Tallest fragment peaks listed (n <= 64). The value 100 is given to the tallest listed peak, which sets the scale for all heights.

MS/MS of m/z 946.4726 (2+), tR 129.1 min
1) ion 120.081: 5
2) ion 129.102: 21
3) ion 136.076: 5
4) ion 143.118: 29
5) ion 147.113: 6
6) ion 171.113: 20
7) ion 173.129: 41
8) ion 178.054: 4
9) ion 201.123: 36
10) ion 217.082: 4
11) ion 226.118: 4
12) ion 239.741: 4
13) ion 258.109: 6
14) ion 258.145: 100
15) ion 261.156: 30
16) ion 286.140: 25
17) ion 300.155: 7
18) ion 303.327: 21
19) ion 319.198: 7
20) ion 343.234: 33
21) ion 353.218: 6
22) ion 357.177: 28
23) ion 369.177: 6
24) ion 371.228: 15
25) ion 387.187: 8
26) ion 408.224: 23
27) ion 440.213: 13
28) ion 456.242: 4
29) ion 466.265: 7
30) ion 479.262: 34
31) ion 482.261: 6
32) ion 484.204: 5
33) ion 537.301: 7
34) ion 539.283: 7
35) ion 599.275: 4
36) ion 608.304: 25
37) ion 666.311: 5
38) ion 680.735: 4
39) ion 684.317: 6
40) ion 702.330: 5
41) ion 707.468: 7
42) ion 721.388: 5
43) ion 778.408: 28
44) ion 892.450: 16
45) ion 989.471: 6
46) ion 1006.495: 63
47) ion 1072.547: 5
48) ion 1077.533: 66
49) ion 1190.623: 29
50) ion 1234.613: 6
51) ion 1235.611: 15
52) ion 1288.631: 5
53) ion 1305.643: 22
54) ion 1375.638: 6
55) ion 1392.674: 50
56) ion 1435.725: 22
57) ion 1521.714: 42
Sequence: SLGIESDLANNGLEAFNK (very high)
Mods: none
Chemical formula: C81H130N22O30
Monoisotopic mass: 1890.9323 Da
Precursor error: -0.9 ppm
Matched intensity: 78%
Bond coverage: 16 of 17
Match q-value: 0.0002
From protein: Sensory/regulatory protein RpfC (NAMH_1274, B9L5M9)
Protein positions: 790-807
Stretches of unproven order: S1-L2
What each peak is: 258.145 b3, 1077.533 y10, 1006.495 y9, 1392.674 y13, 1521.714 y14, 173.129 a2, 201.123 b2, 479.262 y4, 343.234 a4, 261.156 y2, 143.118 int LG-CO, 1190.623 y11, 778.408 y7, 608.304 y5, 408.224 y3, 1305.643 y12, 129.102 y1-H2O, 171.113 int LG, 892.450 y8, 371.228 b4, 387.187 int GIES, 300.155 int GIE, 1375.638 y13-NH3, 482.261 b5-H2O, 353.218 b4-H2O, 147.113 y1, 684.317 b7-H2O, 989.471 y9-NH3, 702.330 b7, 721.388 y6, 120.081 immonium F, 217.082 int ES

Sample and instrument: Organism: Nautilia sp. PV-1. Recorded for this sample: strain: PV-1; material: cells; genome: NZ_CP026530. Proteins were subjected to digestion with trypsin. MS used: Q Exactive HF.